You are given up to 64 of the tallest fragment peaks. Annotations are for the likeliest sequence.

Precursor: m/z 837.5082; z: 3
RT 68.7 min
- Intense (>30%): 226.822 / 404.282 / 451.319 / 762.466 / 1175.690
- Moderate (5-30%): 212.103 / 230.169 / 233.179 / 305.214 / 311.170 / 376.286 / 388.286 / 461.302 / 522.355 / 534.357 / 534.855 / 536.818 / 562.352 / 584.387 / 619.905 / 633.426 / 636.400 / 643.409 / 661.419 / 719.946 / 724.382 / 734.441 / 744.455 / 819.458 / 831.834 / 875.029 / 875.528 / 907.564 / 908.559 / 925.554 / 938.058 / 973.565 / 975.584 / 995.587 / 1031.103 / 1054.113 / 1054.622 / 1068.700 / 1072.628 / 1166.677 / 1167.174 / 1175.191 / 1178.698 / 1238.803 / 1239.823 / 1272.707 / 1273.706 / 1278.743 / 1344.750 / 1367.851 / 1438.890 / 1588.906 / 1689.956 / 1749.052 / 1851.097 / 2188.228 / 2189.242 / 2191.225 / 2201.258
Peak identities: y1+ +K[TMTpro] = 451.319; y2+ +A = 522.355; y3+ +N = 636.400; y4+ +K[TMTpro] = 1068.700; y4++ = 534.855; y5++ +V = 584.387; y6+ +A = 1238.803; y6++ = 619.905; y7+ +E = 1367.851; y8+ +A = 1438.890; y8++ = 719.946; y11+ +PNV = 1749.052; y11++ = 875.029; y12++ +T = 925.554; y15++ +GTV = 1054.113; b1+ +[TMTpro]-V = 404.282; b2+ +G = 461.302; b3+ +T = 562.352; b4+ +V = 661.419; b5+ +T = 762.466; b7+ +PN = 973.565; b8+ +V = 1072.628; b10+ +AE = 1272.707; b13++ +AVK[TMTpro] = 938.058; b4-H2O+ = 643.409; b5-H2O+ = 744.455; b8-H2O+ = 1054.622; a1+ = 376.286; a3+ = 534.357; a4+ = 633.426; precursor-NH3+++ = 831.834; internal PN = 212.103; internal PNV = 311.170; tag ion = 305.214; y11++ iso1 = 875.528; b10+ iso1 = 1273.706
Assignment: [TMTpro]-VGTVTPNVAEAVK[TMTpro]NAK[TMTpro] (very strong, 99%)
Calculated mass: 2509.5050 Da | Error: -0.9 ppm | Share of listed intensity explained: 57% | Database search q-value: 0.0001 | Observed mass: 2509.503 Da | Order not shown by the fragments: P6-N7

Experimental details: Digestion protease: trypsin. Which instrument? Orbitrap Fusion Lumos.